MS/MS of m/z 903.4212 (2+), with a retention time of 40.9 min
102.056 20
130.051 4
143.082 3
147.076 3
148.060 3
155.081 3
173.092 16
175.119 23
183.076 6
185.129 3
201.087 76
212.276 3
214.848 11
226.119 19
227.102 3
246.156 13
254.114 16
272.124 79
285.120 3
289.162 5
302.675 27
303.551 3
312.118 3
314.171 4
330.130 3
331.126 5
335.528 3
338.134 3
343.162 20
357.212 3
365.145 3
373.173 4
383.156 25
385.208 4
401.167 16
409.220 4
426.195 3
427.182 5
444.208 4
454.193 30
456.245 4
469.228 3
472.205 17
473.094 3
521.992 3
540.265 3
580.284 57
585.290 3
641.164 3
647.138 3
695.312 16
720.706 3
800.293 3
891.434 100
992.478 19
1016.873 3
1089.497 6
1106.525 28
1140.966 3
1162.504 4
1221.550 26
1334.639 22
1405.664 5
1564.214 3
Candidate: EAAEALDNTPVDGNYAR - near certain, 99%
Modified residues: none
Calculated monoisotopic mass: 1804.8228 Da
Matched intensity: 82%
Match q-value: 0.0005
Observed mass: 1804.828 Da
Order taken from the database: E1-A2, P10-V11, G13-N14
Fragment matches: 175.119 y1+, 246.156 y2+, 409.220 y3+, 580.284 y5+, 695.312 y6+, 891.434 y8+, 992.478 y9+, 1106.525 y10+, 1221.550 y11+, 1334.639 y12+, 1405.664 y13+, 201.087 b2+, 272.124 b3+, 401.167 b4+, 472.205 b5+, 585.290 b6+, 1089.497 y10-NH3+, 183.076 b2-H2O+, 254.114 b3-H2O+, 383.156 b4-H2O+, 454.193 b5-H2O+, 102.056 a1+, 173.092 a2+, 373.173 a4+, 444.208 a5+, 143.082 int AA, 185.129 int AL, 314.171 int EAL, 331.126 int DNT, 343.162 int LDN, 385.208 int AEAL

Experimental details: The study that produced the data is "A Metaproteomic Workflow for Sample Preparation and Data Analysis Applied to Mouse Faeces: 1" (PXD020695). Sample conditions: organism: mouse gut metagenome; material: faeces. Enzyme: trypsin. The mass spectrometer used was Q Exactive HF, with HCD as the fragmentation method.